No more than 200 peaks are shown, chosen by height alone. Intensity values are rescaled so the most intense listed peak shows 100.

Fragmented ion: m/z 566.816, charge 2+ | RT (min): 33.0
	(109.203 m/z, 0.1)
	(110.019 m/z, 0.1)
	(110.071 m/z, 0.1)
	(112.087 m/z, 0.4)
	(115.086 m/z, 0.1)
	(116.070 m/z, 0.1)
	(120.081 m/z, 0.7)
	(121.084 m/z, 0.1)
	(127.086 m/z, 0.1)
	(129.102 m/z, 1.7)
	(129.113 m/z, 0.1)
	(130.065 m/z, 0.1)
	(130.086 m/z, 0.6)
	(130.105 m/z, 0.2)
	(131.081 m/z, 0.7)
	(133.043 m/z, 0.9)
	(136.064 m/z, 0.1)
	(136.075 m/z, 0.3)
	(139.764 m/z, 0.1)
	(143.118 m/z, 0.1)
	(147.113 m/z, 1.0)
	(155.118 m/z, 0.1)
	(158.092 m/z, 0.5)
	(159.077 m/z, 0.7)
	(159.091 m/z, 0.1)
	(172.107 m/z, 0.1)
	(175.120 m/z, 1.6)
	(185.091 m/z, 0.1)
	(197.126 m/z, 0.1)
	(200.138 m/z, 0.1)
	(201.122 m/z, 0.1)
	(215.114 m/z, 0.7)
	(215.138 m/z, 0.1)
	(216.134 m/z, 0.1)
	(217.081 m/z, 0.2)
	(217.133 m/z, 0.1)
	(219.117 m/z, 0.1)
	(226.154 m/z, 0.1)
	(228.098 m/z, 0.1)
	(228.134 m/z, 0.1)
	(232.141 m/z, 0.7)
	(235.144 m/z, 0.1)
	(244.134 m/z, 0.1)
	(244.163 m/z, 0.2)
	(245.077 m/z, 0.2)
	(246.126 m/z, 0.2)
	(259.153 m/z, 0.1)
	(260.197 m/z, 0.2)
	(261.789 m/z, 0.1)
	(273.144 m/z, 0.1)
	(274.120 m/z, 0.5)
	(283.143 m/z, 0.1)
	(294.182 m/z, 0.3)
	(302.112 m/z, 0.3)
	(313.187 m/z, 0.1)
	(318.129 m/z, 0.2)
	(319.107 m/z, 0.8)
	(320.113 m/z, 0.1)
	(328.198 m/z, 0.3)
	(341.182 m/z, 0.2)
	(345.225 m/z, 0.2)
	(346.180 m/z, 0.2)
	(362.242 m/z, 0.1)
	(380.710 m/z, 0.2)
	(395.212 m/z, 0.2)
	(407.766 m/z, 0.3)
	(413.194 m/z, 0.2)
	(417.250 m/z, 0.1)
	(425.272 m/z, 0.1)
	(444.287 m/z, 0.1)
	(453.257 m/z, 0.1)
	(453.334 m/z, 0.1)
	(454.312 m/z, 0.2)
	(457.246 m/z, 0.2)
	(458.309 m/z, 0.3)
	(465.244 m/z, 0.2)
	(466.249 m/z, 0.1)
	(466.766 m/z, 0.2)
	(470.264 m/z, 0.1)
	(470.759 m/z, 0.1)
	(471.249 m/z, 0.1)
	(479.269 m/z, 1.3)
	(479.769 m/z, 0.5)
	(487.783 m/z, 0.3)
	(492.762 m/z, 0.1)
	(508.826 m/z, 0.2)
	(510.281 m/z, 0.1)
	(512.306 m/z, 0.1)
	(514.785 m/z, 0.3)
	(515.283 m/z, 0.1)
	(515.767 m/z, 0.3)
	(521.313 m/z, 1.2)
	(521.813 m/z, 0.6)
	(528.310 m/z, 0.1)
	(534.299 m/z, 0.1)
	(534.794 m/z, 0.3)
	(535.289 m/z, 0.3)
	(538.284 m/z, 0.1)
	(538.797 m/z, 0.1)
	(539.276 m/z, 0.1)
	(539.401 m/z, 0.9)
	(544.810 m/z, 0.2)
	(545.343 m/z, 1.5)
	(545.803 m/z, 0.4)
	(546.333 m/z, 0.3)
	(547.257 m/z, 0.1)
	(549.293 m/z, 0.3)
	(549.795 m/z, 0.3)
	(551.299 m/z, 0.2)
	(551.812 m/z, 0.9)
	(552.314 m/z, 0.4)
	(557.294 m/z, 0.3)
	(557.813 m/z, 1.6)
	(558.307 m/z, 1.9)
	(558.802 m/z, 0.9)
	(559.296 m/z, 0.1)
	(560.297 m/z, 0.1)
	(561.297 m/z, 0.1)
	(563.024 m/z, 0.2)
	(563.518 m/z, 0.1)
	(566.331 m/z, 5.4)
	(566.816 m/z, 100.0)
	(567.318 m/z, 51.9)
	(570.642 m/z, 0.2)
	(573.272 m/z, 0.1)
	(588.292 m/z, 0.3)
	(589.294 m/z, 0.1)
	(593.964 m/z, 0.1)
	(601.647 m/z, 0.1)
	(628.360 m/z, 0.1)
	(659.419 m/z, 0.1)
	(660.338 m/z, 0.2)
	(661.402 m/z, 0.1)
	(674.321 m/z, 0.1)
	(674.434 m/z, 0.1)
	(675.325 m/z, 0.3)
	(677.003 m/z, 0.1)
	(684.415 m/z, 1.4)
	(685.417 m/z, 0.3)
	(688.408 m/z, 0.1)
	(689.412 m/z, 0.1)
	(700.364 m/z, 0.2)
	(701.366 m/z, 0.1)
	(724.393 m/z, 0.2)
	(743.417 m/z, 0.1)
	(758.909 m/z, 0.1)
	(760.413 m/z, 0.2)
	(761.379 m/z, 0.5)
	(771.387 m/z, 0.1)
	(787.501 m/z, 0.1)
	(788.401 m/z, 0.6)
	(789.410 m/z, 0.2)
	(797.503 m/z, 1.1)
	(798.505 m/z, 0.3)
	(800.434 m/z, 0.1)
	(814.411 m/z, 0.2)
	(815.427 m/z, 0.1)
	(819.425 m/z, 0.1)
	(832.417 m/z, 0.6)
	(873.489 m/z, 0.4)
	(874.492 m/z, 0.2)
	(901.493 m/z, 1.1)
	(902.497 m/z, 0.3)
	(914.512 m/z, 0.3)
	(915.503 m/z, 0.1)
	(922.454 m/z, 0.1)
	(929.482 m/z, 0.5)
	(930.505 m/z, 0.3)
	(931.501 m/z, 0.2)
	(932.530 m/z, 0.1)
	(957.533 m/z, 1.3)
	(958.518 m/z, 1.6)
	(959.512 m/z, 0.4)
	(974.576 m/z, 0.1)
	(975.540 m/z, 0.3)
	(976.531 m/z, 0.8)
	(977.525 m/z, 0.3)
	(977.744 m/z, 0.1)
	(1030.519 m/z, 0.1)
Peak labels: immonium R-NH3 = 112.087 | immonium R = 129.113 | a2+ = 131.081 | immonium C(cam) = 133.043 | y1-NH3+ = 158.092 | b2+ = 159.077 | y1+ = 175.120 | internal SL = 201.122 | y2-NH3+ = 215.114 | y2+ = 232.141 | internal C(cam)L-CO = 246.126 | internal C(cam)L = 274.120 | b3+ = 319.107 | b3+ iso1 = 320.113 | y3-NH3+ = 328.198 | y3+ = 345.225 | y7++ = 407.766 | y4+ = 458.309 | b9-H2O++ = 470.759 | b9-NH3++ = 471.249 | y8-NH3++ = 479.269 | y8-NH3++ iso1 = 479.769 | y8++ = 487.783 | y9-NH3++ = 514.785 | y9-NH3++ iso1 = 515.283 | y5-NH3+ = 528.310 | y5+ = 545.343 | p-H2O++ = 557.813 | p-NH3++ = 558.307 | a5+ = 560.297 | p++ = 566.816 | p++ iso1 = 567.318 | b5+ = 588.292 | b5+ iso1 = 589.294 | b6+ = 675.325 | y6-NH3+ = 684.415 | y6-NH3+ iso1 = 685.417 | a7+ = 760.413 | b7-NH3+ = 771.387 | b7+ = 788.401 | b7+ iso1 = 789.410 | y7-NH3+ = 797.503 | y7-NH3+ iso1 = 798.505 | b8+ = 901.493 | b8+ iso1 = 902.497 | y8-NH3+ = 957.533 | b9+ = 958.518
Putative IDs:
1. SAC(cam)LRSLLGR	0.99
Molecular formula: C46H85N17O14S | Calculated monoisotopic mass: 1131.6183 Da | Share of listed intensity explained: 84% | Precursor neutral mass: 1131.617 Da | Stretches of unproven order: S1-A2, L4-R5

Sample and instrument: Sample details: run type: standard. Fragmentation | HCD. Material: synthetic peptides.